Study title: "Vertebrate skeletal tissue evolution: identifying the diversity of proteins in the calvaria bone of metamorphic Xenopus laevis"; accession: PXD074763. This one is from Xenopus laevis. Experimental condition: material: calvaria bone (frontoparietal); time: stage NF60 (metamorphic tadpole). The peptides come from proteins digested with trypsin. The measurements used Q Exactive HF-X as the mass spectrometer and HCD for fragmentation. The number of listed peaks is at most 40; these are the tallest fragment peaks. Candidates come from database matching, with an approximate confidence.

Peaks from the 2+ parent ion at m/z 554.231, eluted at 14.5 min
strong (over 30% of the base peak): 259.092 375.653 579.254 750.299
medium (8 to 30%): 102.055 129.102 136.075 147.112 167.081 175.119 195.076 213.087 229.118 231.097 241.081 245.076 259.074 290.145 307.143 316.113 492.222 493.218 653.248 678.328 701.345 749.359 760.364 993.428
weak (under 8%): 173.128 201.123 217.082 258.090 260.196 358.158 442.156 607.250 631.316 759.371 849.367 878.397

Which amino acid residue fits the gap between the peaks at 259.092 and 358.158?
With a residue mass of 99.068, valine (V) matches the gap of 99.066.

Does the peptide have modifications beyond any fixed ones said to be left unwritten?
Yes. What should be reported: carbamidomethylation on C5 and carbamidomethylation on C8.

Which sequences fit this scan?
EEVPC(+57.02)SAC(+57.02)R
Match confidence: confident, 99%
Could also be: n/a

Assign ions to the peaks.
102.055 [a1]; 175.119 [y1]; 201.123 [internal EV-CO]; 229.118 [internal EV]; 231.097 [a2]; 241.081 [b2-H2O]; 258.090 [internal PC(+57.02)]; 259.092 [b2]; 358.158 [b3]; 375.653 [y6²⁺]; 493.218 [y4]; 653.248 [y5]; 750.299 [y6]; 849.367 [y7]
Probable second peptide in the scan: LNEAVSGQC(+57.02)K, charge 2, m/z 553.27; its peaks: 147.112 [y1]; 307.143 [y2]; 492.222 [y4]; 579.254 [y5]; 749.359 [y7]; 878.397 [y8]